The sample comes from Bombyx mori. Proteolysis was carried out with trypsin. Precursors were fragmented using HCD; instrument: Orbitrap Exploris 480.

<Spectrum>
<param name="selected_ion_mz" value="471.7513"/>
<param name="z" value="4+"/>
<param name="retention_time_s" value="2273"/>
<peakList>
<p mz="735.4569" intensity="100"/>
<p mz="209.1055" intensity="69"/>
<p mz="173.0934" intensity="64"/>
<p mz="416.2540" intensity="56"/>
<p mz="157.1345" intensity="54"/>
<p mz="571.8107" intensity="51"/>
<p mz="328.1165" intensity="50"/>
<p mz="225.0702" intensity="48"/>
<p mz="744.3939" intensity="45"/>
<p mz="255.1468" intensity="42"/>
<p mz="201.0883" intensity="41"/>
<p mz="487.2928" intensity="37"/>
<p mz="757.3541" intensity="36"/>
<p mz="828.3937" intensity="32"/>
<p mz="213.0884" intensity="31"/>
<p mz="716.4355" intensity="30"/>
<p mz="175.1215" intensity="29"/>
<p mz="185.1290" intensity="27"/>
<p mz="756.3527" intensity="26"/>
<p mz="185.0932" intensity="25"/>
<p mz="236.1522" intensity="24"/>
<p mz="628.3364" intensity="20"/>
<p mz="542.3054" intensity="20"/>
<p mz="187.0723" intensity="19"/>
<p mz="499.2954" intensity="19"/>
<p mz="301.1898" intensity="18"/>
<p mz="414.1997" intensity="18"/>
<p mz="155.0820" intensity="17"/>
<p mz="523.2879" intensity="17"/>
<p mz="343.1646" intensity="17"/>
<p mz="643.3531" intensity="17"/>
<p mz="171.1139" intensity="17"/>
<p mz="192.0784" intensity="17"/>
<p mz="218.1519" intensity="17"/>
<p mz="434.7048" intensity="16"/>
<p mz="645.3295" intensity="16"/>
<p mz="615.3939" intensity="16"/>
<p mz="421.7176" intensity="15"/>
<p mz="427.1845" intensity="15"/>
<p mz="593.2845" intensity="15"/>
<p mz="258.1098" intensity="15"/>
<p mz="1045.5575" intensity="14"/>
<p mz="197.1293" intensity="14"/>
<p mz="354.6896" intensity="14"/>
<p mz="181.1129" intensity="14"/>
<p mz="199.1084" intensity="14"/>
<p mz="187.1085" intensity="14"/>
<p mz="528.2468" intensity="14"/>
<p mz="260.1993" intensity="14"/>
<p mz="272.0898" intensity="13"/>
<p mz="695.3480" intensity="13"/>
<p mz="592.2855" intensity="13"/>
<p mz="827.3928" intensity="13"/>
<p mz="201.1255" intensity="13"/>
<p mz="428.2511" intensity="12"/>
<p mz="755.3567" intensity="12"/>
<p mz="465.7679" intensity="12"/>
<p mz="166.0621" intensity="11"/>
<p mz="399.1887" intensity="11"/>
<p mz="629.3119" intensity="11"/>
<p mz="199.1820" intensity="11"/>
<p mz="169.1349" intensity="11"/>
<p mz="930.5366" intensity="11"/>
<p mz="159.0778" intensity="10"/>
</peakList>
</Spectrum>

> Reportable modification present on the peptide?
No modification to report.

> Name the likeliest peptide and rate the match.
LKDAAENPDDVTKAPTAK
Reliability: secure, 99%
Lower-ranked matches: -

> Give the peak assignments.
218.1519 y_2, 416.2540 y_4, 487.2928 y_5, 615.3939 y_6, 716.4355 y_7, 930.5366 y_9, 465.7679 y_9^2+, 1045.5575 y_10, 523.2879 y_10^2+, 571.8107 y_11^2+, 428.2511 b_4, 499.2954 b_5, 628.3364 b_6, 201.1255 y_2-NH3, 301.1898 y_3-H2O, 258.1098 int. DAA, 328.1165 int. PDD, 427.1845 int. PDDV

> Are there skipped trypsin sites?
missed=2; after K2 and K13.

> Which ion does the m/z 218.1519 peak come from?
m/z 218.1519 is labelled y_2, which refers to the last 2 residues (AK), charge 1+.